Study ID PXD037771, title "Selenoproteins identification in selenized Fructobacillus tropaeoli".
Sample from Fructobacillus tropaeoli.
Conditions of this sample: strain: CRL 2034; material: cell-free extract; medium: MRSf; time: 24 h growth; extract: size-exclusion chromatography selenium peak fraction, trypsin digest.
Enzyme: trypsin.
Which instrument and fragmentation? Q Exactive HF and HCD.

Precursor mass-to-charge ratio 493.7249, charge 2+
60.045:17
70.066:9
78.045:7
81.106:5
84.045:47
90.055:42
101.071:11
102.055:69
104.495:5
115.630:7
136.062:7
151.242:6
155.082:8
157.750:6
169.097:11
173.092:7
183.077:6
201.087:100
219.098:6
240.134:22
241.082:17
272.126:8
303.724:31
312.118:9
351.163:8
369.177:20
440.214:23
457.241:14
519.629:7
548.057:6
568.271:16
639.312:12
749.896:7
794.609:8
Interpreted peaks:
- 90.055: y1 +A
- 219.098: y2 +E
- 169.097: b2 +PA
- 240.134: b3 +A
- 369.177: b4 +E
- 440.214: b5 +A
- 568.271: b6 +Q
- 639.312: b7 +A
- 201.087: y2-H2O
- 351.163: b4-H2O
- 272.126: int. AAE
- 70.066: immonium P
- 84.045: immonium E-H2O
- 101.071: immonium Q
- 102.055: immonium E
Proposed peptides:
- PAAEAQAEEA (prob. 99%)
Modified residues: none
Molecular formula: C40H63N11O18
Theoretical neutral mass: 985.4353 Da
Mass error: -0.0 ppm
Share of listed intensity explained: 69%
Cleavages seen: 8 of 9
Observed mass: 985.435 Da
Stretches of unproven order: P1-A2